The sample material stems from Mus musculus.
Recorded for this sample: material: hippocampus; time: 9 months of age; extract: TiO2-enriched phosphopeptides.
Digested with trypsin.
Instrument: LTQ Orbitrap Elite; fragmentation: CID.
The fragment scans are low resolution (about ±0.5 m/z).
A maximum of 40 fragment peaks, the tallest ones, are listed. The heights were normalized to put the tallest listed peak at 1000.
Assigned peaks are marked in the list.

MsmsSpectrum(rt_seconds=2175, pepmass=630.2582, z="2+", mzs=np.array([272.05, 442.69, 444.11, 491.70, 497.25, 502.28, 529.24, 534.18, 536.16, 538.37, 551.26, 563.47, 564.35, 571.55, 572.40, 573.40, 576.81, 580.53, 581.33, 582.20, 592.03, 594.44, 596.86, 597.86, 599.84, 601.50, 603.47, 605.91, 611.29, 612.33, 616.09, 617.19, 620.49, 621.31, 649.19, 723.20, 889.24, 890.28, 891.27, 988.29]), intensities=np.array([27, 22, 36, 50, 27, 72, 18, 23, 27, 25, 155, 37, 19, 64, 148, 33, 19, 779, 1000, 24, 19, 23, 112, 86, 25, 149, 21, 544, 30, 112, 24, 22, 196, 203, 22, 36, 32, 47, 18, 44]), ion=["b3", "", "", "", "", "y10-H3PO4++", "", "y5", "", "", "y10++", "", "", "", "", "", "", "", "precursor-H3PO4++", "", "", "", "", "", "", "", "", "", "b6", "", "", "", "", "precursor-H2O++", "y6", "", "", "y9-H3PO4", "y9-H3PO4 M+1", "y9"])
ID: ASLGS(ph)DDSTQAK
Est. probability: 0.90
Mods: phosphorylation on S5; Elemental formula: C46H79N14O25P; Intensity explained: 38%; Bond coverage: 4 of 11; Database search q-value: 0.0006; Protein's organism: Mus musculus